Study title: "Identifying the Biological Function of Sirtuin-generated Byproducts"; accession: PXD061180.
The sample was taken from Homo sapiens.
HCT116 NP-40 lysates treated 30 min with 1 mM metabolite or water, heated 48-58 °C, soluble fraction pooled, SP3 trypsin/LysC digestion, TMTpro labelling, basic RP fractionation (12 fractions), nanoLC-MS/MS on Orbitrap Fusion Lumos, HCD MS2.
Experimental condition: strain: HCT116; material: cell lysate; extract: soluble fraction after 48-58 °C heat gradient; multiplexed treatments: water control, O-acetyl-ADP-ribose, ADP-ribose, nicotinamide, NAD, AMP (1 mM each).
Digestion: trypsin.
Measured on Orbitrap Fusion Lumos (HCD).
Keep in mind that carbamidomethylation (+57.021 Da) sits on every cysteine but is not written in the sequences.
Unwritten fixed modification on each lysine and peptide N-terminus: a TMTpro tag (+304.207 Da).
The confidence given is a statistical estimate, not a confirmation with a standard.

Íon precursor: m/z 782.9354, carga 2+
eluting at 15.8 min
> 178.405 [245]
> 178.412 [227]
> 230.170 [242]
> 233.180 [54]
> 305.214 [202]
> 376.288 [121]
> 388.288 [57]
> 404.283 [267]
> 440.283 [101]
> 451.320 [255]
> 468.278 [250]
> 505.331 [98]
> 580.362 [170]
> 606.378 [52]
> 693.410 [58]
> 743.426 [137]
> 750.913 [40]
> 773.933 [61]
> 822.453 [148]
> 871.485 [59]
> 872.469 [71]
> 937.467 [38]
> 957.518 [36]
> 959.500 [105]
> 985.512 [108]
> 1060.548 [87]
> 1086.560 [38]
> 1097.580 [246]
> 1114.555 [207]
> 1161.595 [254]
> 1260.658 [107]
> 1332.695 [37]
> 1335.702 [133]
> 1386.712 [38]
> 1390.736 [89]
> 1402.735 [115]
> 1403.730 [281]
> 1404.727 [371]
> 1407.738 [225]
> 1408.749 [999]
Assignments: 305.214 [tag ion] | 376.288 [a1] | 404.283 [b1] | 451.320 [y1] | 505.331 [b2] | 580.362 [y2] | 606.378 [b3] | 693.410 [b4] | 743.426 [y3] | 773.933 [p-H2O 2+] | 822.453 [b5] | 872.469 [y4] | 957.518 [a6] | 959.500 [y5] | 985.512 [b6] | 1060.548 [y6] | 1086.560 [a7] | 1114.555 [b7] | 1161.595 [y7]
Match: VTTSEYEK (90%)
Elemental formula: C57[13C]14H115N11[15N]4O23 | Bond coverage: 7 of 7 | Precursor neutral mass: 1563.856 Da | Peptide ends: one end was not made by the enzyme